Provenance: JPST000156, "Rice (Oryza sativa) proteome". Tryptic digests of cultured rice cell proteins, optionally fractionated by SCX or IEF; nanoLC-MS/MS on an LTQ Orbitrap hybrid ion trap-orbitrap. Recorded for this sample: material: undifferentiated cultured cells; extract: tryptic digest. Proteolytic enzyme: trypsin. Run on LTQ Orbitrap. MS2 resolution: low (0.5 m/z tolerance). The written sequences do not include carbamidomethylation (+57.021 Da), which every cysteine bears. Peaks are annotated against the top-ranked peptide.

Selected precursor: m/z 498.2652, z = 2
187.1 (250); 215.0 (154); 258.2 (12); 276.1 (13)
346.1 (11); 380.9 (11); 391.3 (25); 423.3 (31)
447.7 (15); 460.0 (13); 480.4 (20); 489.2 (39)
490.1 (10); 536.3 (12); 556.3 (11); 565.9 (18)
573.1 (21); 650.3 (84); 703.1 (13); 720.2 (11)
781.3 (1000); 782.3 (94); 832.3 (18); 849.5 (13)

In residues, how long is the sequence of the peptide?
Its length is 8 residues.

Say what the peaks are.
187.1 (a2), 215.0 (b2), 391.3 (y6++), 423.3 (y3), 489.2 (prec-H2O++), 573.1 (b5), 650.3 (y5), 781.3 (y6), 782.3 (y6 M+1)

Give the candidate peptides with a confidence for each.
#1 TIMNIFEK | 99%

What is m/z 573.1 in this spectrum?
The m/z 573.1 peak is b5, meaning the first 5 residues (TIMNI), charge 1+.

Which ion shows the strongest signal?
The ion at m/z 781.3 is y6, corresponding to the last 6 residues (MNIFEK), charge 1+.

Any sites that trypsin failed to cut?
Count: 0.

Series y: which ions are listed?
y3, y5 and y6.